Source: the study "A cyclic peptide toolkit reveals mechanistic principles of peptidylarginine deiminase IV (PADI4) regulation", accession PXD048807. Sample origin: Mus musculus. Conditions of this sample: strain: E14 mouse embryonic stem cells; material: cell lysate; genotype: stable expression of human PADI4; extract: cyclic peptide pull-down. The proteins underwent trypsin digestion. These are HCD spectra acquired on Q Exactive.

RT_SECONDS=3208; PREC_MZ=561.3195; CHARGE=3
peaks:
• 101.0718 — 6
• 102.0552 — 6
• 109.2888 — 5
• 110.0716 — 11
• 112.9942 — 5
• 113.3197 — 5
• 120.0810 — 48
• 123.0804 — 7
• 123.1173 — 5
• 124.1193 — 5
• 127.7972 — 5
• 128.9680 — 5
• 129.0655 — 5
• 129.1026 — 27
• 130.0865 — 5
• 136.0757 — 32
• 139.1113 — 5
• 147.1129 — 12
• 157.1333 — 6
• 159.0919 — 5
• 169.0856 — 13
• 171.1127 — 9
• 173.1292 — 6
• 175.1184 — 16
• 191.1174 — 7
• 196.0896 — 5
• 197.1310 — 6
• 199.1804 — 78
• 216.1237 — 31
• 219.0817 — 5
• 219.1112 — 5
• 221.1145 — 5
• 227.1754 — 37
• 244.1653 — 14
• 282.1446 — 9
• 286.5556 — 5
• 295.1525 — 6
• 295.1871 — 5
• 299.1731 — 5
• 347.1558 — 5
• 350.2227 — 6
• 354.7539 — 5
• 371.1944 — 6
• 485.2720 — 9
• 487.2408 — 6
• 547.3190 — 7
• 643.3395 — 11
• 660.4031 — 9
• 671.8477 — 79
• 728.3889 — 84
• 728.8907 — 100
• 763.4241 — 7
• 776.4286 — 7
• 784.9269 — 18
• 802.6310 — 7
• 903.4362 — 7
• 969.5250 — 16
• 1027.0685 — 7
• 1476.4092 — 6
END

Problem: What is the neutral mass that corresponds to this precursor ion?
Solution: It comes to 1680.937 Da, via (m/z − 1.00728) × 3.

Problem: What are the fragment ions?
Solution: 175.1184 (y1 +R); 547.3190 (y5); 660.4031 (y6 +L); 485.2720 (y9 2+ +PPD); 643.3395 (y11 2+ +C(cam)R); 671.8477 (y12 2+ +G); 728.3889 (y13 2+ +L); 784.9269 (y14 2+ +L); 227.1754 (b2 +LL); 199.1804 (a2); 171.1127 (int LG); 487.2408 (int LGC(cam)R); 728.8907 (y13 2+ isotope)

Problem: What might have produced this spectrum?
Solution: LLLGC(cam)RPPDLATLSR
Est. probability: 99%